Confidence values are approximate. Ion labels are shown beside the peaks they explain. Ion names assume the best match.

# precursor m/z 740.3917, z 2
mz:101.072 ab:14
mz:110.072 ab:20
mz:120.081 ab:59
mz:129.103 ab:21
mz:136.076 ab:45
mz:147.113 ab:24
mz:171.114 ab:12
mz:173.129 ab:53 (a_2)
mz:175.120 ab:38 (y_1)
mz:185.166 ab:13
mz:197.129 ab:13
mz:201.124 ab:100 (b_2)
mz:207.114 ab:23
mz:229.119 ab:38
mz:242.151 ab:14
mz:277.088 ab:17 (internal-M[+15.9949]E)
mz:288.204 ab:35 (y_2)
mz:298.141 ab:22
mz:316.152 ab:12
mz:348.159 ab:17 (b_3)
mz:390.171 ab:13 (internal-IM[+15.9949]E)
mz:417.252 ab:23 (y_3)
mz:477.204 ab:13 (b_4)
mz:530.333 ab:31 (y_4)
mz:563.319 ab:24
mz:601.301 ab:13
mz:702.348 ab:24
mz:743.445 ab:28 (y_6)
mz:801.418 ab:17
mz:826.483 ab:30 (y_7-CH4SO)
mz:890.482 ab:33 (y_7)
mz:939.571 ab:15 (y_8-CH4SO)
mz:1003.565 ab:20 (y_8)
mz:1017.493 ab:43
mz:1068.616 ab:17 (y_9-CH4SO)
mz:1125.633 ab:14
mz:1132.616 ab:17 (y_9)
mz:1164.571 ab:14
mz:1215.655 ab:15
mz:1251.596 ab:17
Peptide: SIM[+15.9949]ELM[+15.9949]NVLELR
Chance of being right: 0.90
Elemental formula: C62H110N16O21S2 | Theoretical neutral mass: 1478.7473 Da | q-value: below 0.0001 | Protein: Structural maintenance of chromosomes protein 3 (SMC3, Q9UQE7) | Location: 1013-1024
Another precursor seems to contribute: DLSFSEVTSYGFK, charge 2, m/z 740.36; its peaks: 147.113 y_1; 229.119 b_2; 316.152 b_3; 601.301 y_5; 702.348 y_6; 801.418 y_7; 1017.493 y_9; 1164.571 y_10; 1251.596 y_11

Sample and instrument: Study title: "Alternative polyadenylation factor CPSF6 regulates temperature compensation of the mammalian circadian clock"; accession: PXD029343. organism=Homo sapiens. The protein sample was treated with trypsin for digestion. Spectra were recorded on Q Exactive HF using HCD fragmentation.